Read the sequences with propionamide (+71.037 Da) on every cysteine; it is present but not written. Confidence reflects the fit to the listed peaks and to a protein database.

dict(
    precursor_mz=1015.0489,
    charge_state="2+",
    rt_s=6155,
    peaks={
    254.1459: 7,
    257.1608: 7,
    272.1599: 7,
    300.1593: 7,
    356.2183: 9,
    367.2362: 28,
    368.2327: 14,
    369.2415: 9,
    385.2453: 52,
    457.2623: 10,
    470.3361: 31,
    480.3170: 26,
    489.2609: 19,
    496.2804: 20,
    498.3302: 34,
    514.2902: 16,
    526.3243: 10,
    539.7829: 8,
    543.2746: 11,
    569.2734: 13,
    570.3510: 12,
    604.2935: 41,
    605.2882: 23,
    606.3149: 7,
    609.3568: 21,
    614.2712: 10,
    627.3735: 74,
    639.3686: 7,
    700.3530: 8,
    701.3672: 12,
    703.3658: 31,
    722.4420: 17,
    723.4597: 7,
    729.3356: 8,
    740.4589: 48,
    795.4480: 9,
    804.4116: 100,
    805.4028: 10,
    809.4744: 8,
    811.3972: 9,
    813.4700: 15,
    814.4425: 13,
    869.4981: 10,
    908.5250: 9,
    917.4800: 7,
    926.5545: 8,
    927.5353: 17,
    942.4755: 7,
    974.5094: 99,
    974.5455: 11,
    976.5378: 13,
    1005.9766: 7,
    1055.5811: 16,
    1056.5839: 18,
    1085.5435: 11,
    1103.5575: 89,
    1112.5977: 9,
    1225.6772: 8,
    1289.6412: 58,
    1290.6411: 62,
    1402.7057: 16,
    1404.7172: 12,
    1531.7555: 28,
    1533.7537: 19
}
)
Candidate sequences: {"GLTLIELWEGLTVDDVQK": "99%"}
Modifications: none; Monoisotopic mass: 2028.0779 Da; Mass error: +2.6 ppm; Intensity explained: 74%; Bond coverage: 12 of 17; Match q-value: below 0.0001; Source protein: Succinyl-CoA:3-ketoacid coenzyme A transferase 1, mitochondrial (OXCT1, P55809); Protein positions: 483-500; Taxon: Homo sapiens; Residues whose order the peaks leave open: G1-T3, D15-K18
Matched peaks:
b3-H2O: 254.1459
y2-H2O: 257.1608
b3: 272.1599
LIE internal: 356.2183
b4-H2O: 367.2362
b4: 385.2453
TLIE internal: 457.2623
a5: 470.3361
b5-H2O: 480.3170
y4: 489.2609
b5: 498.3302
y10-H2O^2: 543.2746
y5: 604.2935
b6-H2O: 609.3568
b6: 627.3735
y6: 703.3658
b7-H2O: 722.4420
b7: 740.4589
y7: 804.4116
b8-H2O: 908.5250
y8: 917.4800
y9: 974.5094
b9: 1055.5811
b9 13C: 1056.5839
y10-H2O: 1085.5435
y10: 1103.5575
b10: 1112.5977
b11: 1225.6772
y11: 1289.6412
y11 13C: 1290.6411
y12: 1402.7057
y13: 1531.7555

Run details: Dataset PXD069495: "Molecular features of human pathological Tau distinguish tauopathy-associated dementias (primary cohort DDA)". The sample under study is from Homo sapiens. Recorded for this sample: material: cerebral cortex; clinical group: chronic traumatic encephalopathy; extract: sarkosyl-insoluble fraction. Digestion of the proteins employed trypsin. Acquisition instrument: timsTOF Pro.